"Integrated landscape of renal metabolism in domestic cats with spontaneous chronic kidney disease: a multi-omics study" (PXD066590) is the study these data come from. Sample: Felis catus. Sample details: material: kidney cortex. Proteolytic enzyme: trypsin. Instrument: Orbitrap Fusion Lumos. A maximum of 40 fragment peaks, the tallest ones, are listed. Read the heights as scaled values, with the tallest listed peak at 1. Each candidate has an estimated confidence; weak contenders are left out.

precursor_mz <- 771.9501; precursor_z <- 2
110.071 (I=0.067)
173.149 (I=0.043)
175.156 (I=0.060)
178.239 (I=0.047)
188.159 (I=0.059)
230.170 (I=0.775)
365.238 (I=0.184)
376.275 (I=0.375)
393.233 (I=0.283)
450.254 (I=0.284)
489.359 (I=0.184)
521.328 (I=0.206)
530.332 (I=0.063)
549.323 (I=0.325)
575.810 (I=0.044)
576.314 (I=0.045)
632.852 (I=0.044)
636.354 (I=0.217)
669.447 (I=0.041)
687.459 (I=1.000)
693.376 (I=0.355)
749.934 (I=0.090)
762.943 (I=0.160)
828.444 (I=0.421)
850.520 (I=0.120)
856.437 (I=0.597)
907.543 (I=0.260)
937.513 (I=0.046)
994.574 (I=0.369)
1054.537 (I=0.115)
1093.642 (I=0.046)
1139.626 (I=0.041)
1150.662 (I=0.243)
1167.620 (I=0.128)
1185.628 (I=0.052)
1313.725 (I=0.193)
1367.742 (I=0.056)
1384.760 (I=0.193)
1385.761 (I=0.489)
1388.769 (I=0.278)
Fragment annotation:
376.275 y1
489.359 y2
687.459 y4
850.520 y5
907.543 y6
994.574 y7
1093.642 y8
1150.662 y9
393.233 b1
450.254 b2
549.323 b3
636.354 b4
693.376 b5
856.437 b6
1054.537 b8
1167.620 b9
669.447 y4-H2O
365.238 a1
521.328 a3
828.444 a6
1139.626 a9
762.943 precursor-H2O^2
230.170 intact tag
Leading candidate: (tmt)-YGVSGYPTLK(tmt)
Confidence in the match: very high
Chemical formula: C67[13C]8H117N13[15N]2O19; Intensity explained: 78%; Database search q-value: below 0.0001; From protein: Protein disulfide-isomerase (PDIA3, A0ABI8ACP4); Location: 95-104; Organism: Felis catus; Measured neutral mass: 1541.886 Da